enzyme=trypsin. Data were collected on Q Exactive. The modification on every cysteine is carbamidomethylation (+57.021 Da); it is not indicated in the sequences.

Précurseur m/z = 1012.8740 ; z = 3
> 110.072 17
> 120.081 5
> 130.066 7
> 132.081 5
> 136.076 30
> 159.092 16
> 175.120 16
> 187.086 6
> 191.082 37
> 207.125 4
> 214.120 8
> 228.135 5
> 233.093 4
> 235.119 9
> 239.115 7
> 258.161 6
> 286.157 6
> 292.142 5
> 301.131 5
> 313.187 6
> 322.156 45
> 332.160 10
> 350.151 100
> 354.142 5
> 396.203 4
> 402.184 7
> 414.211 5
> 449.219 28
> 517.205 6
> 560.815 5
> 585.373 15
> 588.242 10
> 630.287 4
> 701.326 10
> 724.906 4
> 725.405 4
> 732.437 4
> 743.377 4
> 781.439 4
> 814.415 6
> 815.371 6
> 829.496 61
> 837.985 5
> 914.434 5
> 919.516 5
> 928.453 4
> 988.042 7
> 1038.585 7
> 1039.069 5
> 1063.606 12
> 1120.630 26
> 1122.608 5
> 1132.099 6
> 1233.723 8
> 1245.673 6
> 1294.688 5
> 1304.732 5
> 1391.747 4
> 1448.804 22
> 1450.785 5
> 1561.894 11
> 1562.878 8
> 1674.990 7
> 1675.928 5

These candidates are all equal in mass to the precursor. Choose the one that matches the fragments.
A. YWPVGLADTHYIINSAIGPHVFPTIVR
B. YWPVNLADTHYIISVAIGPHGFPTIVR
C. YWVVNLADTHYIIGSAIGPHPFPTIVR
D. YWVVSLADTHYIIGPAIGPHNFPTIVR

Answer: C

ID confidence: 99%
Peak annotations: y1 175.120; y5 585.373; y6 732.437; y7 829.496; y9 1063.606; y10 1120.630; y10++ 560.815; y11 1233.723; y12 1304.732; y14 1448.804; y14++ 724.906; y15 1561.894; y15++ 781.439; y16 1674.990; y16++ 837.985; y17++ 919.516; y18++ 988.042; y19++ 1038.585; y24++ 1294.688; b2 350.151; b3 449.219; y21-H2O++ 1122.608; b14-H2O++ 814.415; a2 322.156; internal PH-CO 207.125; internal VN 214.120; internal NL 228.135; internal PH 235.119; internal TH 239.115; internal WV-CO 258.161; internal WV 286.157; internal GPH 292.142; internal HY 301.131; internal VVN 313.187; internal DTH 354.142; internal HYI 414.211; internal DTHY 517.205; Imm-H 110.072; Imm-F 120.081; Imm-Y 136.076; Imm-W 159.092; y14++ 13C 725.405